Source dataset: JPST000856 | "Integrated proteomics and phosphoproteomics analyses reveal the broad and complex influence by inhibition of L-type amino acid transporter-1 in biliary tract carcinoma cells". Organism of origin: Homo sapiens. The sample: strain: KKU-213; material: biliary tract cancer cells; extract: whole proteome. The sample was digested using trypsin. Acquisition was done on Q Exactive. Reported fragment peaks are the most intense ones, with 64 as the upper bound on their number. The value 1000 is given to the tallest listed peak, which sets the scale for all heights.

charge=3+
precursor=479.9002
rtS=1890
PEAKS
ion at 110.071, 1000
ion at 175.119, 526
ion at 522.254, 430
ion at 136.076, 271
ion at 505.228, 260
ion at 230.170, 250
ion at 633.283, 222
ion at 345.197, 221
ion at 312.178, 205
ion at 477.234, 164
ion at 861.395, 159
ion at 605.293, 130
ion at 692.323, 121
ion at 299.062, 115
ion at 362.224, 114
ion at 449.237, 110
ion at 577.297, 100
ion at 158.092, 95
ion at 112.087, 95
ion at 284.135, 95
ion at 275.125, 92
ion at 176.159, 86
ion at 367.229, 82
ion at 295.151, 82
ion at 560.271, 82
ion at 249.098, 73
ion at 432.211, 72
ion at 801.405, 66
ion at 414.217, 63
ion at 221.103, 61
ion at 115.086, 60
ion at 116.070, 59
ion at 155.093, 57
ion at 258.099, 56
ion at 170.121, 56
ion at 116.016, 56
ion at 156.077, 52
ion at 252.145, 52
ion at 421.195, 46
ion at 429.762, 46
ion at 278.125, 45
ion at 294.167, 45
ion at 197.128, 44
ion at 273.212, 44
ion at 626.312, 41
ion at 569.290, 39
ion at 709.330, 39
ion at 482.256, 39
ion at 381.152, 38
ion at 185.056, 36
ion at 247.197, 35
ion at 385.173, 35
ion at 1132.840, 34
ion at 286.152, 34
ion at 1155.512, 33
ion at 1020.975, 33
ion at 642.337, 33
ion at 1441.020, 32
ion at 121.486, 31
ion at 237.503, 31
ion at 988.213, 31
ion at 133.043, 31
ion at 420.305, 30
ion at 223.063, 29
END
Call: [TMT6plex]-DC[Carbamidomethyl]QIDQHHR (prob. 99%)
Modified residues: a TMT 6/10/11-plex tag on the N-terminus and carbamidomethylation on C2; Molecular formula: C55[13C]4H93N20[15N]O19S; Calculated mass: 1436.6782 Da; Precursor mass error: +0.4 ppm; Intensity explained: 60%; Backbone bonds with an ion: 8 of 8; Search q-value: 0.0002; Protein: Nuclear receptor subfamily 2 group F member 6 (NR2F6, P10588); Neutral mass: 1436.679 Da
Peak identities: imm. H (110.07); imm. R-NH3 (112.09); imm. C(cam) (133.04); y1-NH3+ (158.09); y1+ (175.12); tag ion (230.17); int HH (275.13); y2-H2O+ (294.17); y2-NH3+ (295.15); y2+ (312.18); b1+ (345.20); int DQH (381.15); y3-NH3+ (432.21); y3+ (449.24); a2+ (477.23); b2+ (505.23); y4-NH3+ (560.27); y4+ (577.30); a3+ (605.29); b3+ (633.28); y5+ (692.32); b5+ (861.40)